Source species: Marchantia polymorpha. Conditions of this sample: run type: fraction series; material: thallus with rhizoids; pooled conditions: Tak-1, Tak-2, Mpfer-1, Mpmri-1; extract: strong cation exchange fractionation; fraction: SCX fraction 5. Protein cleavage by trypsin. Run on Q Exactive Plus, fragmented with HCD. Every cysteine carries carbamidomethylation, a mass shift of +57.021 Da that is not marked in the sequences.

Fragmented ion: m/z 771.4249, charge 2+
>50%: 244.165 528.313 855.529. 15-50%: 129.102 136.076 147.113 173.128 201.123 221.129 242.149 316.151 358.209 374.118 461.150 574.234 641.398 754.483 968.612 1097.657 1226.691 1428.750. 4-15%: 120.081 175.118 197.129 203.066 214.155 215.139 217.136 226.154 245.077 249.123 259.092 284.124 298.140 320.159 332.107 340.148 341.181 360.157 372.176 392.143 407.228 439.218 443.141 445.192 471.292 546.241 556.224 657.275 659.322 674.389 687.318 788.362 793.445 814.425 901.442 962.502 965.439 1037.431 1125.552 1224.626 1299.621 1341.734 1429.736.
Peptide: ISDEEITLLGLNPK - very high
Modifications: none
Mass error: +0.3 ppm
Intensity explained: 75%
Bonds covered: 13 of 13
Measured neutral mass: 1540.835 Da
Order taken from the database: none
Ions assigned:
ion	m/z
y1-H2O	129.102
y1	147.113
a2	173.128
IT-H2O internal	197.129
b2	201.123
SD internal	203.066
IT internal	215.139
y2-H2O	226.154
y2	244.165
DE internal	245.077
EE internal	259.092
b3-H2O	298.140
b3	316.151
SDE internal	332.107
y3-NH3	341.181
y3	358.209
EEI internal	372.176
DEE internal	374.118
b4	445.192
SDEE internal	461.150
y4	471.292
y5	528.313
a5	546.241
b5-H2O	556.224
b5	574.234
y6	641.398
a6	659.322
b6	687.318
y7	754.483
b7	788.362
y8	855.529
b8	901.442
y9	968.612
y10	1097.657
y11	1226.691
y12	1341.734
y13	1428.750